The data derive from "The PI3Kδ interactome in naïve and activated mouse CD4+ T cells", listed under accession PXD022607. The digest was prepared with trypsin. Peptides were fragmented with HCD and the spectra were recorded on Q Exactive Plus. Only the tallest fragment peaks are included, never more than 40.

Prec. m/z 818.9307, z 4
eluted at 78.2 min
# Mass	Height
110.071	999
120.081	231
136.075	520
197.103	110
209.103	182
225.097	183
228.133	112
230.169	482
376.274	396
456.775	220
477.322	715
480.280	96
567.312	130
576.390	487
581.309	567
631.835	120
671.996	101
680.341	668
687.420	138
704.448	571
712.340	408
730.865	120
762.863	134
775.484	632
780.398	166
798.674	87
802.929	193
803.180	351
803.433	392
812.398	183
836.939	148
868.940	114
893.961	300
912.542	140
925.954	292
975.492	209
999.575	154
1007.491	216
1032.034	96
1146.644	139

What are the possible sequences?
1. [TMT6plex]-EENK[TMT6plex]SDM[Oxidation]N[Deamidated]TVLNYIFSHAQVTK[TMT6plex] (98%)

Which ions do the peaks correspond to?
y1 at 376.274, y2 at 477.322, y3 at 576.390, y4 at 704.448, y5 at 775.484, y6 at 912.542, y6(2+) at 456.775, y7 at 999.575, y8 at 1146.644, b4(2+) at 480.280, b6(2+) at 581.309, b8(2+) at 712.340, b9(2+) at 762.863, b10(2+) at 812.398, b11(2+) at 868.940, b12(2+) at 925.954, b13(2+) at 1007.491, y4-NH3 at 687.420, prec-CH4SO(4+) at 802.929, internal SH-CO at 197.103, internal HA at 209.103, internal SH at 225.097, internal LN at 228.133, immonium H at 110.071, immonium F at 120.081, immonium Y at 136.075, whole tag at 230.169, prec-CH4SO(4+) 13C at 803.180, prec-CH4SO(4+) 13C2 at 803.433

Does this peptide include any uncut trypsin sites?
The chain stayed uncut after K4, which makes 1.

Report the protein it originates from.
Acetyl-CoA carboxylase 1 (Acaca, Q5SWU9), residues 1014 to 1035.

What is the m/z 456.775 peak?
The peak at m/z 456.775 belongs to y6(2+), i.e. the last 6 residues (HAQVTK), charge 2+.

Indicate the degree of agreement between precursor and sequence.
Compared with the calculated m/z (818.9324), the error amounts to -2.0 ppm.